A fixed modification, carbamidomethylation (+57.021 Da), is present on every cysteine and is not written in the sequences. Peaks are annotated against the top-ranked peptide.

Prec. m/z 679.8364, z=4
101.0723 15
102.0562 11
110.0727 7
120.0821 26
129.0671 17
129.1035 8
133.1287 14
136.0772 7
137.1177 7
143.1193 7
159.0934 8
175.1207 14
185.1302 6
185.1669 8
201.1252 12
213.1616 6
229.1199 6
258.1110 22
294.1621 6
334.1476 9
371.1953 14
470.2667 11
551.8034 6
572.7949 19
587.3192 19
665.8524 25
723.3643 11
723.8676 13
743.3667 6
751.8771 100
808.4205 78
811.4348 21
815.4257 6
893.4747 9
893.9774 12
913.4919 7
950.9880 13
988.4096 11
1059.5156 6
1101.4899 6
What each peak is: 175.1207 -> y1, 587.3192 -> y5, 294.1621 -> y5(2+), 665.8524 -> y11(2+), 723.3643 -> y12(2+), 751.8771 -> y13(2+), 808.4205 -> y14(2+), 893.4747 -> y16(2+), 950.9880 -> y17(2+), 1059.5156 -> y19(2+), 129.0671 -> b2, 258.1110 -> b3, 371.1953 -> b4, 470.2667 -> b5, 988.4096 -> b10, 1101.4899 -> b11, 743.3667 -> y13-NH3(2+), 101.0723 -> a2, 185.1669 -> internal LV-CO, 201.1252 -> internal LS, 213.1616 -> internal LV, 229.1199 -> internal VE, 102.0562 -> imm E, 120.0821 -> imm F, 723.8676 -> y12(2+) M+1, 893.9774 -> y16(2+) M+1
Suggested sequence: GAELVEGCDGILGDNFRPTQPLSDR 99%
Chemical formula: C114H182N34O41S
Theoretical neutral mass: 2715.2922 Da
Mass error: +8.9 ppm
Source protein: Carbonic anhydrase-related protein (CA8, P35219)
Order not fixed by the main ion series: G1-A2, G7-C8, N15-Q20, P21-D24

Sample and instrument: The material is from Homo sapiens. Recorded for this sample: extract: whole proteome; method: triplex SILAC (light/medium/heavy), basic reversed-phase fractionation, Q Exactive; silac mix: light lenalidomide 1 uM, medium lenalidomide 10 uM, heavy DMSO; fraction: 03. Digested with trypsin. The method of fragmentation was HCD.